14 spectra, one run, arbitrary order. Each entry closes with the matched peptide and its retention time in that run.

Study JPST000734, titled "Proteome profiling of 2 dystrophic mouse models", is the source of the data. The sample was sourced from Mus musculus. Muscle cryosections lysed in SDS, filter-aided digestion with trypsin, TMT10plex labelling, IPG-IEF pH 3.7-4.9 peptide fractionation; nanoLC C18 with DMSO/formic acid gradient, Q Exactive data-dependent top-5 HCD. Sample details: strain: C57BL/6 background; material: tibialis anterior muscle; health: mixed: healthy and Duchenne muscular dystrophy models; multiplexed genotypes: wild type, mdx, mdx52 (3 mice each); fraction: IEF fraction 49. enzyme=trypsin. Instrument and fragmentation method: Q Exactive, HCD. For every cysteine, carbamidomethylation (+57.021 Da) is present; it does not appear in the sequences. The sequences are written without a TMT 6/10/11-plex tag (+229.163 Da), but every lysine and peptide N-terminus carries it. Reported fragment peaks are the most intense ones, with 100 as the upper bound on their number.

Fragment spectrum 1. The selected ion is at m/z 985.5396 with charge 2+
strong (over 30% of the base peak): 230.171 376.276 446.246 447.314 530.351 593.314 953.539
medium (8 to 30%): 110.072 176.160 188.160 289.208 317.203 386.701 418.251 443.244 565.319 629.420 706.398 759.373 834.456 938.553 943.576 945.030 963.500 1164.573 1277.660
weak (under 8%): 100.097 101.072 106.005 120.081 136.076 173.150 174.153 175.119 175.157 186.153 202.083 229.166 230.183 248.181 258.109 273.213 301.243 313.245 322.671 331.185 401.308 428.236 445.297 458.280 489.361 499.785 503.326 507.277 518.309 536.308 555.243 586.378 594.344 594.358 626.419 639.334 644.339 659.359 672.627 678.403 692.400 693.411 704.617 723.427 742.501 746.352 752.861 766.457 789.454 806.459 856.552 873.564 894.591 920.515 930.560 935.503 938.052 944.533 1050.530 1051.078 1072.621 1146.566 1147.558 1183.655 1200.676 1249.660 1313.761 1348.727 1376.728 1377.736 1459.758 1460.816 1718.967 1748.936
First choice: SEFLQESNLVM(ox)AK
Confidence: 0.99
Fragment matches: 101.072 (imm. Q); 120.081 (imm. F); 202.083 (internal-SN); 230.171 (intact tag); 258.109 (internal-QE); 289.208 (a1+); 317.203 (b1+); 376.276 (y1+); 418.251 (a2+); 428.236 (b2-H2O+); 446.246 (b2+); 447.314 (y2+); 530.351 (y3-CH4SO+); 565.319 (a3+); 593.314 (b3+); 594.344 (y3+); 629.420 (y4-CH4SO+); 678.403 (a4+); 693.411 (y4+); 706.398 (b4+); 742.501 (y5-CH4SO+); 806.459 (a5+); 834.456 (b5+); 856.552 (y6-CH4SO+); 935.503 (a6+); 943.576 (y7-CH4SO+); 953.539 (parent-CH4SO++); 963.500 (b6+); 1050.530 (b7+); 1072.621 (y8-CH4SO+); 1146.566 (b8-H2O+); 1147.558 (b8-NH3+); 1164.573 (b8+); 1200.676 (y9-CH4SO+); 1249.660 (a9+); 1277.660 (b9+); 1313.761 (y10-CH4SO+); 1348.727 (a10+); 1376.728 (b10+); 1377.736 (b10+ M+1); 1459.758 (b11-CH4SO+)
RT (min): 48.4

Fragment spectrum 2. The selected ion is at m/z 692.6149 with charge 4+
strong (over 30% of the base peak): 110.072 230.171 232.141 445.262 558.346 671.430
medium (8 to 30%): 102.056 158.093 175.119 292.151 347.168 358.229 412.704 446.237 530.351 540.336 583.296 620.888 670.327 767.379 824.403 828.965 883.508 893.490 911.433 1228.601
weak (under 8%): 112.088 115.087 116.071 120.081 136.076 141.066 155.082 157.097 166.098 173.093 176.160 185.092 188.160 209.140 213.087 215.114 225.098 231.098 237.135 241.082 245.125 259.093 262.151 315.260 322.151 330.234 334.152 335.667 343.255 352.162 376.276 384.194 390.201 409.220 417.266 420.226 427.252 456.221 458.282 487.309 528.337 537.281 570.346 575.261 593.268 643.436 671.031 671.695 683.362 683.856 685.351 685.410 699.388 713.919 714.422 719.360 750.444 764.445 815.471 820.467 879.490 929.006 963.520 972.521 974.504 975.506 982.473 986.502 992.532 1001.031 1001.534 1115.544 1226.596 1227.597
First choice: QSLLPDKEGTEEASGPSHVDGR
Confidence: 0.99
Fragment matches: 102.056 (imm. E); 110.072 (imm. H); 112.088 (imm. R-NH3); 155.082 (internal-GP); 157.097 (internal-PS-CO); 158.093 (y1-NH3+); 175.119 (y1+); 185.092 (internal-PS); 209.140 (internal-HV-CO); 213.087 (internal-PD); 215.114 (y2-NH3+); 225.098 (internal-SH); 230.171 (intact tag); 231.098 (internal-TE); 232.141 (y2+); 237.135 (internal-HV); 241.082 (internal-EE-H2O); 259.093 (internal-EE); 292.151 (y5++); 322.151 (internal-PSH); 330.234 (a1+); 335.667 (y6++); 347.168 (y3+); 352.162 (internal-HVD); 358.229 (b1+); 384.194 (y7++); 412.704 (y8++); 417.266 (a2+); 427.252 (b2-H2O+); 445.262 (b2+); 446.237 (y4+); 456.221 (y9++); 487.309 (internal-KE); 530.351 (a3+); 540.336 (b3-H2O+); 558.346 (b3+); 570.346 (internal-PDK); 583.296 (y5+); 593.268 (internal-PSHVDG); 620.888 (b7++); 643.436 (a4+); 670.327 (y6+); 671.430 (b4+); 685.410 (b8++); 699.388 (internal-PDKE); 713.919 (b9++); 714.422 (b9++ M+1); 764.445 (b10++); 767.379 (y7+); 824.403 (y8+); 828.965 (b11++); 883.508 (b6+); 893.490 (b12++); 911.433 (y9+); 929.006 (b13++); 963.520 (b14-H2O++); 972.521 (b14++); 982.473 (y10+); 1001.031 (b15++); 1001.534 (b15++ M+1)
RT (min): 32.5

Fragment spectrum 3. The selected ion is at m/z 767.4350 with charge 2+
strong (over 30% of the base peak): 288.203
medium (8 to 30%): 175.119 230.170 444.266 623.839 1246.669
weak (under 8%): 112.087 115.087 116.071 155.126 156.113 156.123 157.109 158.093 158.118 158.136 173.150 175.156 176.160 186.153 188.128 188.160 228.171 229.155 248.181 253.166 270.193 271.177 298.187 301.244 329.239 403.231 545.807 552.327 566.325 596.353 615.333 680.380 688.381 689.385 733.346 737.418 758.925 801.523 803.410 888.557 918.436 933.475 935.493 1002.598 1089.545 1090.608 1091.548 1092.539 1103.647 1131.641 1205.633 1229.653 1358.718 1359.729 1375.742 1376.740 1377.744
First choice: VDKSNEDLR
Confidence: 0.99
Fragment matches: 112.087 (imm. R-NH3); 157.109 (y1-H2O+); 158.093 (y1-NH3+); 175.119 (y1+); 230.170 (intact tag); 270.193 (y2-H2O+); 271.177 (y2-NH3+); 288.203 (y2+); 301.244 (a1+); 329.239 (b1+); 403.231 (y3+); 444.266 (b2+); 545.807 (y7++); 566.325 (b6++); 623.839 (b7++); 680.380 (b8++); 688.381 (internal-KSNE); 733.346 (y6+); 758.925 (parent-NH3++); 801.523 (b3+); 888.557 (b4+); 1002.598 (b5+); 1090.608 (y7+); 1103.647 (a6+); 1131.641 (b6+); 1205.633 (y8+); 1229.653 (b7-NH3+); 1246.669 (b7+)
RT (min): 22.3

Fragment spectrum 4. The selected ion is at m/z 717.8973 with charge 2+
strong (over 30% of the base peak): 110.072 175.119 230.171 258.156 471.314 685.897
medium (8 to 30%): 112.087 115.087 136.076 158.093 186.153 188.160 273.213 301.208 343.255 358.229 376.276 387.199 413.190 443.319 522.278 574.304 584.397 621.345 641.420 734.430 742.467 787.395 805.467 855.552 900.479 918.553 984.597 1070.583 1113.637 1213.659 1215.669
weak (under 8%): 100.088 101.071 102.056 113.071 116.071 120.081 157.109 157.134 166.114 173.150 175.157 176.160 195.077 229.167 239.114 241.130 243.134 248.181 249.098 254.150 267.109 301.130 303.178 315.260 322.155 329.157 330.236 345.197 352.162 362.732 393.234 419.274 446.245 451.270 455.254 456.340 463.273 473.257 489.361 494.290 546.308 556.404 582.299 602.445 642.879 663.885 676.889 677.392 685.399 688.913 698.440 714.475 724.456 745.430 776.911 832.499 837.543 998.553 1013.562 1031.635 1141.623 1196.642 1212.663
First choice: AGLLGTLEEM(ox)R
Confidence: 0.99
Fragment matches: 102.056 (imm. E); 112.087 (imm. R-NH3); 157.109 (y1-H2O+); 158.093 (y1-NH3+); 175.119 (y1+); 230.171 (intact tag); 258.156 (y2-CH4SO+); 273.213 (a1+); 301.208 (b1+); 322.155 (y2+); 330.236 (a2+); 358.229 (b2+); 387.199 (y3-CH4SO+); 443.319 (a3+); 471.314 (b3+); 556.404 (a4+); 584.397 (b4+); 641.420 (b5+); 685.897 (parent-CH4SO++); 714.475 (a6+); 724.456 (b6-H2O+); 742.467 (b6+); 787.395 (y7-CH4SO+); 837.543 (b7-H2O+); 855.552 (b7+); 900.479 (y8-CH4SO+); 984.597 (b8+); 1013.562 (y9-CH4SO+); 1070.583 (y10-CH4SO+); 1113.637 (b9+)
RT (min): 50.7

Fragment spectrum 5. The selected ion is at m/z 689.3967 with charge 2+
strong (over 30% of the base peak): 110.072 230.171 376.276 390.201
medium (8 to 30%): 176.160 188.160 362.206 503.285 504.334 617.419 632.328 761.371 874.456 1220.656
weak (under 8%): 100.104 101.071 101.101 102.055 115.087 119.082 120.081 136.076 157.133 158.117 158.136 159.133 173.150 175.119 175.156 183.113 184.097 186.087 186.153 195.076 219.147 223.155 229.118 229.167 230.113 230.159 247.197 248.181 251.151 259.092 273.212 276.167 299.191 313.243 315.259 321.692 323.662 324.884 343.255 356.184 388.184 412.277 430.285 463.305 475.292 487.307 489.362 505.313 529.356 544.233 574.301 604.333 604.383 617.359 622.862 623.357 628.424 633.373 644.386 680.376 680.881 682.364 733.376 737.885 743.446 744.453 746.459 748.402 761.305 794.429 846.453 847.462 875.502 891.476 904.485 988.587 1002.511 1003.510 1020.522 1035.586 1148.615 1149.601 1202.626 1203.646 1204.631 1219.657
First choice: CLEELQK
Confidence: 0.99
Fragment matches: 101.071 (imm. Q); 102.055 (imm. E); 230.171 (intact tag); 362.206 (a1+); 376.276 (y1+); 390.201 (b1+); 475.292 (a2+); 487.307 (y2-NH3+); 503.285 (b2+); 504.334 (y2+); 604.333 (a3+); 617.419 (y3+); 632.328 (b3+); 680.881 (parent-NH3++); 733.376 (a4+); 746.459 (y4+); 761.371 (b4+); 874.456 (b5+); 875.502 (y5+); 988.587 (y6+); 1002.511 (b6+); 1003.510 (b6+ M+1)
Likely also present: LSVVDQEK [z=2] - 430.285 (b2+); 529.356 (b3+); 628.424 (b4+); 633.373 (y3+); 743.446 (b5+); 748.402 (y4+)
RT (min): 37.7

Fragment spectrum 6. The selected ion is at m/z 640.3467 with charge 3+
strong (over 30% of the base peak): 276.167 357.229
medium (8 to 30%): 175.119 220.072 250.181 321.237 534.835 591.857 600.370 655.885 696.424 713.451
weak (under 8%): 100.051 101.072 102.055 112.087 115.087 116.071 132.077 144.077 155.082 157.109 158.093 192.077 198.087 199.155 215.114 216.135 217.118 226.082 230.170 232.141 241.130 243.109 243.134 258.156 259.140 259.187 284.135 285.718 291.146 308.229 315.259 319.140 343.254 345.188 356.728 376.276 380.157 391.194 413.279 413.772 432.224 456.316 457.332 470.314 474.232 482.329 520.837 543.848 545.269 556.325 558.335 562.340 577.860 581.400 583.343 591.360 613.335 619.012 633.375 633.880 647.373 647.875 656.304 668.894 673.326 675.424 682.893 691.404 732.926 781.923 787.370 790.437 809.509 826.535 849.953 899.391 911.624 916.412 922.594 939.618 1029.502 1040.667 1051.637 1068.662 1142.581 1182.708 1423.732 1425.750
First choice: IRVDILENQAM(ox)DTR
Confidence: 0.99
Fragment matches: 101.072 (imm. Q); 102.055 (imm. E); 112.087 (imm. R-NH3); 157.109 (y1-H2O+); 158.093 (y1-NH3+); 175.119 (y1+); 215.114 (internal-NQ-CO); 230.170 (intact tag); 243.109 (internal-NQ); 243.134 (internal-LE); 250.181 (b2++); 258.156 (y2-H2O+); 259.140 (y2-NH3+); 276.167 (y2+); 315.259 (a1+); 343.254 (b1+); 357.229 (b4++); 391.194 (y3+); 413.772 (b5++); 470.314 (b6++); 474.232 (y12+++); 482.329 (b2-NH3+); 534.835 (b7++); 545.269 (y5-CH4SO+); 581.400 (b3-NH3+); 583.343 (b8-NH3++); 591.857 (b8++); 619.012 (parent-CH4SO+++); 647.373 (b9-NH3++); 647.875 (b9-NH3++ M+1); 655.885 (b9++); 673.326 (y6-CH4SO+); 682.893 (b10-NH3++); 691.404 (b10++); 696.424 (b4-NH3+); 713.451 (b4+); 787.370 (y7-CH4SO+); 809.509 (b5-NH3+); 826.535 (b5+); 911.624 (a6+); 916.412 (y8-CH4SO+); 922.594 (b6-NH3+); 939.618 (b6+); 1029.502 (y9-CH4SO+); 1040.667 (a7+); 1051.637 (b7-NH3+); 1068.662 (b7+); 1142.581 (y10-CH4SO+); 1182.708 (b8+)
RT (min): 42.3

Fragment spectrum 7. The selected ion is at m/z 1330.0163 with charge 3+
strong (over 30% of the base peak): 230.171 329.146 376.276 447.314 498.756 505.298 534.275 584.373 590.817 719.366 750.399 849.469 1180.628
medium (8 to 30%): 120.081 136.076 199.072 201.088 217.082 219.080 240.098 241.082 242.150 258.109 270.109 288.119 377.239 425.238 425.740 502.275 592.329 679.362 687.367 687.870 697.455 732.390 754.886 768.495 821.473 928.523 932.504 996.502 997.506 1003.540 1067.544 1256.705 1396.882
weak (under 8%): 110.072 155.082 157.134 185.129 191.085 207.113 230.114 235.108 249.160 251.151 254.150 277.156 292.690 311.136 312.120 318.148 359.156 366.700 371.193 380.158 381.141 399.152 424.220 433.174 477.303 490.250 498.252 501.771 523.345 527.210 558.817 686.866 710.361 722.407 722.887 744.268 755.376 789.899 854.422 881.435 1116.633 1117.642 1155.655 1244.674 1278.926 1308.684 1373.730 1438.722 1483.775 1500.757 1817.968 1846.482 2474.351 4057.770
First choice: FQSSAVM(ox)ALQEASEAYLVGLFEDTNLCAIHAK
Confidence: 0.99
Fragment matches: 110.072 (imm. H); 120.081 (imm. F); 136.076 (imm. Y); 157.134 (internal-AL-CO); 185.129 (internal-AL); 191.085 (internal-M(ox)A-CO); 199.072 (internal-SE-H2O); 201.088 (internal-EA); 207.113 (internal-AY-CO); 217.082 (internal-SE); 219.080 (internal-M(ox)A); 230.114 (internal-QE-CO); 230.171 (intact tag); 235.108 (internal-AY); 240.098 (internal-QE-H2O); 242.150 (internal-LQ); 249.160 (internal-YL-CO); 251.151 (internal-IH); 258.109 (internal-QE); 270.109 (internal-EAS-H2O); 277.156 (internal-YL); 288.119 (internal-EAS); 292.690 (y3++); 311.136 (internal-QEA-H2O); 318.148 (internal-AVM(ox)); 329.146 (internal-QEA); 359.156 (internal-ASEA); 371.193 (internal-LQE); 376.276 (y1+); 377.239 (b1+); 447.314 (y2+); 477.303 (a2+); 505.298 (b2+); 584.373 (y3+); 592.329 (b3+); 679.362 (b4+); 697.455 (y4+); 722.407 (a5+); 732.390 (b5-H2O+); 750.399 (b5+); 768.495 (y5+); 821.473 (a6+); 849.469 (b6+); 928.523 (y6+); 932.504 (b7-CH4SO+); 996.502 (b7+); 997.506 (b7+ M+1); 1003.540 (b8-CH4SO+); 1067.544 (b8+); 1116.633 (b9-CH4SO+); 1117.642 (b9-CH4SO+ M+1); 1155.655 (y8+); 1180.628 (b9+); 1256.705 (y9+); 1308.684 (b10+); 1373.730 (b11-CH4SO+); 1500.757 (y11+)
RT (min): 61.2

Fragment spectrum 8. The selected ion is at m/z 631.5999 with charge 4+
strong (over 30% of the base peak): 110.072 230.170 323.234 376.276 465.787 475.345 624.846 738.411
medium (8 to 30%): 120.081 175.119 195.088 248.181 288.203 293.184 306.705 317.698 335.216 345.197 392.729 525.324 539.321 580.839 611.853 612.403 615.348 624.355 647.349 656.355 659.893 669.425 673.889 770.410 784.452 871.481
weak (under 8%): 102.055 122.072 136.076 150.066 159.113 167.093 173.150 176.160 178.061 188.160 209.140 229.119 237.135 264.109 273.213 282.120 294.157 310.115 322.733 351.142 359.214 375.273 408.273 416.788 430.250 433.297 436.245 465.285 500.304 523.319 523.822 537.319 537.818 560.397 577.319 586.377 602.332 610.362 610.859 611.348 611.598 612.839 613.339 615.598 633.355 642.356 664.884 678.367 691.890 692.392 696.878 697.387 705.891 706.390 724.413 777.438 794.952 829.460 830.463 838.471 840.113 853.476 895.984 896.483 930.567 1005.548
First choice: DLKDFM(ox)SVELSDGHVK
Confidence: 0.99
Fragment matches: 102.055 (imm. E); 110.072 (imm. H); 120.081 (imm. F); 167.093 (internal-GH-CO); 195.088 (internal-GH); 209.140 (internal-HV-CO); 229.119 (internal-VE); 230.170 (intact tag); 237.135 (internal-HV); 294.157 (internal-GHV); 306.705 (y3++); 310.115 (internal-DGH); 335.216 (y4++); 345.197 (b1+); 376.276 (y1+); 392.729 (y5++); 408.273 (b3++); 436.245 (y6++); 465.787 (b4++); 475.345 (y2+); 539.321 (b5++); 586.377 (internal-LKD); 612.403 (y3+); 612.839 (b6++); 613.339 (b6++ M+1); 615.598 (parent-CH4SO++++); 647.349 (b7-H2O++); 656.355 (b7++); 669.425 (y4+); 696.878 (b8-H2O++); 705.891 (b8++); 706.390 (b8++ M+1); 770.410 (b9++); 784.452 (y5+); 853.476 (y6-H2O+); 871.481 (y6+); 930.567 (b4+)
RT (min): 44.0

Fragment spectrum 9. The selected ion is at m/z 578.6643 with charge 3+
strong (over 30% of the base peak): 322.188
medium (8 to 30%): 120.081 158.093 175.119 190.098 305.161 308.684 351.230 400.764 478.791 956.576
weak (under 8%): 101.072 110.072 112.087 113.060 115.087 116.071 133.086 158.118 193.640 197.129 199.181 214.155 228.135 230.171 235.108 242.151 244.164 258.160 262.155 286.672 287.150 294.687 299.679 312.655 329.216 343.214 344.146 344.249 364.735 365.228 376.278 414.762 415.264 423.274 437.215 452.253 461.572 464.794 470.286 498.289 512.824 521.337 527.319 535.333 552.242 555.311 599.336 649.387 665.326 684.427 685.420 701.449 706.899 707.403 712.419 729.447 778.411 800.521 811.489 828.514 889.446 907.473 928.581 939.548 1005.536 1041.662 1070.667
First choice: RETIVQLIDDFR
Confidence: 0.99
Fragment matches: 101.072 (imm. Q); 112.087 (imm. R-NH3); 120.081 (imm. F); 158.093 (y1-NH3+); 175.119 (y1+); 193.640 (b1++); 214.155 (internal-QL-CO); 228.135 (internal-VQ); 230.171 (intact tag); 242.151 (internal-QL); 258.160 (b2++); 299.679 (b3-H2O++); 305.161 (y2-NH3+); 308.684 (b3++); 322.188 (y2+); 344.146 (internal-IDD); 365.228 (b4++); 414.762 (b5++); 415.264 (b5++ M+1); 437.215 (y3+); 478.791 (b6++); 498.289 (b2-NH3+); 535.333 (b7++); 552.242 (y4+); 599.336 (b3-NH3+); 649.387 (b9++); 665.326 (y5+); 701.449 (a4+); 706.899 (b10++); 707.403 (b10++ M+1); 712.419 (b4-NH3+); 729.447 (b4+); 778.411 (y6+); 800.521 (a5+); 811.489 (b5-NH3+); 828.514 (b5+); 889.446 (y7-NH3+); 928.581 (a6+); 939.548 (b6-NH3+); 956.576 (b6+); 1005.536 (y8+)
RT (min): 54.5

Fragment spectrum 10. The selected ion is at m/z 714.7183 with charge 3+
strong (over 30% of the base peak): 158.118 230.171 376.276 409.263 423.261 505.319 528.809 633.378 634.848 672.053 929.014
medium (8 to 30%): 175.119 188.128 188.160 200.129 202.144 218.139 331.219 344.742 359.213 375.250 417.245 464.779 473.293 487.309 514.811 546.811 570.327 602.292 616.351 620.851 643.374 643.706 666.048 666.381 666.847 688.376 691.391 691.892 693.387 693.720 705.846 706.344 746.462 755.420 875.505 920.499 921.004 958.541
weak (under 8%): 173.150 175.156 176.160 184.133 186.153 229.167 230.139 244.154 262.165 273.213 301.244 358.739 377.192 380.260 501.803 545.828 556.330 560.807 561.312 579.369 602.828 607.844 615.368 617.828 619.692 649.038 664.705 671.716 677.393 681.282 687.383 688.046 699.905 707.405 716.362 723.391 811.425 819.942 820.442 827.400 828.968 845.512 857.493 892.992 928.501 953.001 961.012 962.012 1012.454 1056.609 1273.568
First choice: EKEM(ox)QM(ox)ELQEK
Confidence: 0.99
Fragment matches: 230.171 (intact tag); 244.154 (y2-H2O++); 331.219 (a1+); 358.739 (b2++); 359.213 (b1+); 376.276 (y1+); 423.261 (b3++); 487.309 (y2-H2O+); 505.319 (y2+); 560.807 (b5++); 561.312 (b5++ M+1); 615.368 (y3-H2O+); 616.351 (y3-NH3+); 633.378 (y3+); 693.387 (parent-CH4SO+++); 693.720 (parent-CH4SO+++ M+1); 746.462 (y4+); 845.512 (b3+); 857.493 (y5-H2O+); 875.505 (y5+); 958.541 (y6-CH4SO+); 1056.609 (b5-CH4SO+)
RT (min): 22.6

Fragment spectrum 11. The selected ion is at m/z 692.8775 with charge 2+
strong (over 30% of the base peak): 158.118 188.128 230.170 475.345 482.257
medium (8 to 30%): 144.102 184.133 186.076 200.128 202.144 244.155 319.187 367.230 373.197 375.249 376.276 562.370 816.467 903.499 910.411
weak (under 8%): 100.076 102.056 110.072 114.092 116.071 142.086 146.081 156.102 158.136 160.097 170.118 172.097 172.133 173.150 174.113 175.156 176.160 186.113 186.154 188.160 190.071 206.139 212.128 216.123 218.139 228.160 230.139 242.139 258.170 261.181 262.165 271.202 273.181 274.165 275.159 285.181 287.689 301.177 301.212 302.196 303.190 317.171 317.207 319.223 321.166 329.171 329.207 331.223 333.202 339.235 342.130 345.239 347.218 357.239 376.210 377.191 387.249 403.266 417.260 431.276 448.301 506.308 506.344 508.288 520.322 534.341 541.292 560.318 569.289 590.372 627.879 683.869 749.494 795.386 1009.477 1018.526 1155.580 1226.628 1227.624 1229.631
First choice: HDSPEDVK
Confidence: 0.99
Fragment matches: 102.056 (imm. E); 110.072 (imm. H); 230.170 (intact tag); 339.235 (a1+); 342.130 (internal-PED); 367.230 (b1+); 376.276 (y1+); 475.345 (y2+); 482.257 (b2+); 541.292 (a3+); 569.289 (b3+); 590.372 (y3+); 683.869 (parent-H2O++); 795.386 (b5+); 816.467 (y5+); 903.499 (y6+); 910.411 (b6+); 1009.477 (b7+); 1018.526 (y7+)
RT (min): 17.2

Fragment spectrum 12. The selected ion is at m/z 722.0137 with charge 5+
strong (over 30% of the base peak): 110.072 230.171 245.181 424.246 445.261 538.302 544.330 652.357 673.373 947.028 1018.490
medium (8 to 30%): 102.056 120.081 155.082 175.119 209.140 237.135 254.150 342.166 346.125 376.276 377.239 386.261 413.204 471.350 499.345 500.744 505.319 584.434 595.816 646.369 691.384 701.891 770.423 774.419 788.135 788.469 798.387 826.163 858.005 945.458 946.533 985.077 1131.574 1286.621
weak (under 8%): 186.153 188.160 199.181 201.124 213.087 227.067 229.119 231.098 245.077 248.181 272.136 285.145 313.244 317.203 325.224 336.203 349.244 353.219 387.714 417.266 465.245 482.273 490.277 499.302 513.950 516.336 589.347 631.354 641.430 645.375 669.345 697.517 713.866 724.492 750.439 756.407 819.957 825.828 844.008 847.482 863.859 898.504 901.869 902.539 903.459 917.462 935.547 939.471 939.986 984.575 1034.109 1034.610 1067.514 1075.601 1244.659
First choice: SQVETEDLILKPGVVHVIDIDRGEEK
Confidence: 0.99
Fragment matches: 102.056 (imm. E); 110.072 (imm. H); 155.082 (internal-PG); 201.124 (internal-VE-CO); 209.140 (internal-VH-CO); 213.087 (internal-ET-H2O); 227.067 (internal-ED-H2O); 229.119 (internal-VE); 230.171 (intact tag); 231.098 (internal-ET); 237.135 (internal-VH); 245.077 (internal-ED); 254.150 (internal-PGV); 272.136 (internal-DR); 317.203 (b1+); 336.203 (internal-VVH); 346.125 (internal-TED); 353.219 (internal-PGVV); 376.276 (y1+); 417.266 (a2+); 424.246 (y5++); 445.261 (b2+); 465.245 (internal-HVID); 471.350 (internal-LK); 490.277 (internal-PGVVH); 505.319 (y2+); 513.950 (y11+++); 516.336 (a3+); 538.302 (y7++); 544.330 (b3+); 584.434 (internal-ILK); 589.347 (internal-PGVVHV); 595.816 (y8++); 631.354 (y15+++); 645.375 (a4+); 652.357 (y9++); 673.373 (b4+); 691.384 (y4+); 697.517 (internal-LILK); 701.891 (y10++); 750.439 (y16+++); 756.407 (b5-H2O+); 770.423 (y11++); 774.419 (b5+); 788.135 (y17+++); 788.469 (y17+++ M+1); 819.957 (y12++); 825.828 (y18+++); 826.163 (y18+++ M+1); 847.482 (y5+); 858.005 (b11++); 901.869 (y20+++); 903.459 (b6+); 946.533 (y15++); 947.028 (y15++ M+1); 984.575 (b14++); 985.077 (b14++ M+1); 1018.490 (b7+); 1034.109 (b15++); 1034.610 (b15++ M+1); 1075.601 (y7+); 1131.574 (b8+); 1244.659 (b9+)
RT (min): 49.4

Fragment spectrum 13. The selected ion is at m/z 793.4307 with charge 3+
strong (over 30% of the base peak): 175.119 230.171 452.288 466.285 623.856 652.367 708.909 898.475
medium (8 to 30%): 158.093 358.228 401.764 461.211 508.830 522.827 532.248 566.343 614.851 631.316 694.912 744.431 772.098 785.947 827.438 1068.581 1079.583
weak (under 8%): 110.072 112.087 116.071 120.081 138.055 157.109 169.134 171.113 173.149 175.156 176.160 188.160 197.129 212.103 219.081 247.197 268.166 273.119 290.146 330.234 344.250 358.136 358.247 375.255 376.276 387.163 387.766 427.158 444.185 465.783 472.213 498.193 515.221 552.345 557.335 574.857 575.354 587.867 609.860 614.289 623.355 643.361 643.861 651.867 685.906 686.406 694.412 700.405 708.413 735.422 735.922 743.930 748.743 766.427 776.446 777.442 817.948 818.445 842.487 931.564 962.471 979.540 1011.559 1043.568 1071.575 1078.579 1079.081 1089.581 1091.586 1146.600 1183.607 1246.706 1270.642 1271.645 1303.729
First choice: QKSELSDGIAM(ox)LVAGNDR
Confidence: 0.99
Fragment matches: 112.087 (imm. R-NH3); 157.109 (y1-H2O+); 158.093 (y1-NH3+); 171.113 (internal-GI); 175.119 (y1+); 219.081 (internal-AM(ox)); 230.171 (intact tag); 273.119 (y2-NH3+); 290.146 (y2+); 330.234 (a1+); 358.136 (internal-AGND); 358.228 (b1+); 358.247 (b2++); 387.163 (y3-NH3+); 401.764 (b3++); 444.185 (y4-NH3+); 461.211 (y4+); 466.285 (b4++); 515.221 (y5-NH3+); 522.827 (b5++); 532.248 (y5+); 557.335 (b6-H2O++); 566.343 (b6++); 614.289 (y6-NH3+); 614.851 (b7-H2O++); 623.856 (b7++); 631.316 (y6+); 643.361 (b8-H2O++); 643.861 (b8-H2O++ M+1); 652.367 (b8++); 708.909 (b9++); 735.422 (b10-H2O++); 735.922 (b10-H2O++ M+1); 744.431 (b10++); 772.098 (parent-CH4SO+++); 817.948 (b11++); 818.445 (b11++ M+1); 827.438 (y8-CH4SO+); 898.475 (y9-CH4SO+); 931.564 (b4+); 962.471 (y9+); 979.540 (b15-NH3++); 1011.559 (y10-CH4SO+); 1068.581 (y11-CH4SO+); 1183.607 (y12-CH4SO+); 1246.706 (b7+); 1270.642 (y13-CH4SO+); 1271.645 (y13-CH4SO+ M+1); 1303.729 (b8+)
RT (min): 47.7

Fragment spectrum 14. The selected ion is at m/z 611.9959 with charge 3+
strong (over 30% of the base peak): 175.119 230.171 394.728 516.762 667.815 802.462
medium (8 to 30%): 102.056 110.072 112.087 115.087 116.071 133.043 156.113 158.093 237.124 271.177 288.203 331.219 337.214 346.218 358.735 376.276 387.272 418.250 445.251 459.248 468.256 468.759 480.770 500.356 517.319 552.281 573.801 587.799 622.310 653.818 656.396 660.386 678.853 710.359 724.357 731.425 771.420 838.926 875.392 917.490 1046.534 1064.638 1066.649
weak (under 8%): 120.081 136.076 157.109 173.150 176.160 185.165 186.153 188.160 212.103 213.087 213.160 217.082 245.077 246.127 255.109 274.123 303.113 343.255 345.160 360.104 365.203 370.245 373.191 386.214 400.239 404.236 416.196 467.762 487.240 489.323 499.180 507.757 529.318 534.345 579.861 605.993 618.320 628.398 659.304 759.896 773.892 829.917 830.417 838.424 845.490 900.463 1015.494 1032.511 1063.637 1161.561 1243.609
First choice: TSVRDEDAACLVLR
Confidence: 0.99
Fragment matches: 102.056 (imm. E); 112.087 (imm. R-NH3); 133.043 (imm. C(cam)); 157.109 (y1-H2O+); 158.093 (y1-NH3+); 175.119 (y1+); 185.165 (internal-LV-CO); 213.160 (internal-LV); 217.082 (internal-DE-CO); 230.171 (intact tag); 245.077 (internal-DE); 246.127 (internal-CL-CO); 271.177 (y2-NH3+); 274.123 (internal-CL); 288.203 (y2+); 303.113 (internal-AAC); 331.219 (b1+); 337.214 (b4++); 345.160 (internal-ACL); 360.104 (internal-DED); 370.245 (y3-NH3+); 373.191 (internal-CLV); 386.214 (b5-NH3++); 387.272 (y3+); 394.728 (b5++); 400.239 (b2-H2O+); 416.196 (internal-AACL); 418.250 (b2+); 459.248 (b6++); 489.323 (a3+); 500.356 (y4+); 507.757 (b7-H2O++); 516.762 (b7++); 517.319 (b3+); 552.281 (b8++); 587.799 (b9++); 605.993 (parent-H2O+++); 656.396 (b4-NH3+); 659.304 (b10-NH3++); 660.386 (y5+); 667.815 (b10++); 724.357 (b11++); 731.425 (y6+); 771.420 (b5-NH3+); 773.892 (b12++); 802.462 (y7+); 900.463 (b6-NH3+); 917.490 (b6+); 1015.494 (b7-NH3+); 1032.511 (b7+); 1046.534 (y9+); 1161.561 (y10+)
RT (min): 36.6